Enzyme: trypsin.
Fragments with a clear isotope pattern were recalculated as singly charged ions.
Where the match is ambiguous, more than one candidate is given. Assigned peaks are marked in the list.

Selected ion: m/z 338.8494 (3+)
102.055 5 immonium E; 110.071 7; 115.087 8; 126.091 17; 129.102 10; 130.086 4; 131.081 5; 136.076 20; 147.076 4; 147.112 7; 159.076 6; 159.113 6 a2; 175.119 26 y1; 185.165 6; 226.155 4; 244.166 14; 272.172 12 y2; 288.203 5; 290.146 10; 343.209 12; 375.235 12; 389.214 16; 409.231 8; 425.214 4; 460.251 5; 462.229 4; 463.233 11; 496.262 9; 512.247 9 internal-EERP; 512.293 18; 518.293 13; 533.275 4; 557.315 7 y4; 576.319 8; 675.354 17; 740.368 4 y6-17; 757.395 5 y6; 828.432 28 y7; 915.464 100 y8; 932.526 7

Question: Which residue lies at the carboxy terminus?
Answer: It is arginine (R).

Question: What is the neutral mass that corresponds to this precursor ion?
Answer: By the relation M = (m/z − 1.00728) × 3, M is 1013.526 Da.

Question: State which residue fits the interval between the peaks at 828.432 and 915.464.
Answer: Between the peaks lies a gap of 87.032, matching serine (S), for which the residue mass is 87.032.

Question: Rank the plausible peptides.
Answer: VSAAEERPR (confidence 0.99)

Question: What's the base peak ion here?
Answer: The signal at m/z 915.464 is annotated y8: the last 8 residues (SAAEERPR), charge 1+.

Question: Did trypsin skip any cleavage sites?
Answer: No, none.

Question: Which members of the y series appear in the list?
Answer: y1, y2, y4, y6, y7 and y8.

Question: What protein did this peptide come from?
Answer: 29 kDa ribonucleoprotein B, chloroplastic (Q08937, Nicotiana sylvestris), residues 280 to 288 (other genes whose proteins hold it: 3).